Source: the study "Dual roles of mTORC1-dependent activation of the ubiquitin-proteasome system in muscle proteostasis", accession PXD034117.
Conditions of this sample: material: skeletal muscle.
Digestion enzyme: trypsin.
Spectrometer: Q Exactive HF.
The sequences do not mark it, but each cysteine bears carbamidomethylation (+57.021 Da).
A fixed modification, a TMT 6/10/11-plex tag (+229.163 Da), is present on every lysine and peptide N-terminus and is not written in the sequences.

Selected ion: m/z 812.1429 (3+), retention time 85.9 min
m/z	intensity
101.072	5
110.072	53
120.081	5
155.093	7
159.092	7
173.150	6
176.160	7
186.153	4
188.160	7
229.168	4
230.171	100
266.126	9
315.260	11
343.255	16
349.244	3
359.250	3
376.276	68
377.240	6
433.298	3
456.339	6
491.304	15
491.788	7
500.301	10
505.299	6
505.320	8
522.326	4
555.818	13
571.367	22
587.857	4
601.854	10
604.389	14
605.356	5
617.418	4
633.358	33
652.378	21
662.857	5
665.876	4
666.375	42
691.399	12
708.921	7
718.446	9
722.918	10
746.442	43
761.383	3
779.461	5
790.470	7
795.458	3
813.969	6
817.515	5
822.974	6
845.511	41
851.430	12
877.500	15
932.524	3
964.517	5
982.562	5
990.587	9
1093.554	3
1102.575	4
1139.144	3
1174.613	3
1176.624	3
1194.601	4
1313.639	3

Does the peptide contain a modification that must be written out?
No, none to report.

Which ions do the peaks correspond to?
376.276: y1
491.304: y2
604.389: y3
790.470: y4
877.500: y5
990.587: y6
932.524: y11 2+
343.255: b1
456.339: b2
571.367: b3
601.854: b6 2+
666.375: b7 2+
722.918: b8 2+
779.461: b9 2+
822.974: b10 2+
359.250: y1-NH3
813.969: b10-H2O 2+
315.260: a1
761.383: internal KCNE
159.092: imm W
230.171: tag ion

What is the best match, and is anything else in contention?
ILDKCNEIISWLDK - 0.99
Looks chimeric with: FQQLVHQMTELCWEK/3 at m/z 812.43, with b2 505.299, y2 505.320, b3 633.358, y3 691.399, b4 746.442, b5 845.511, y4 851.430, y5 964.517, b6 982.562, y6 1093.554, y7 1194.601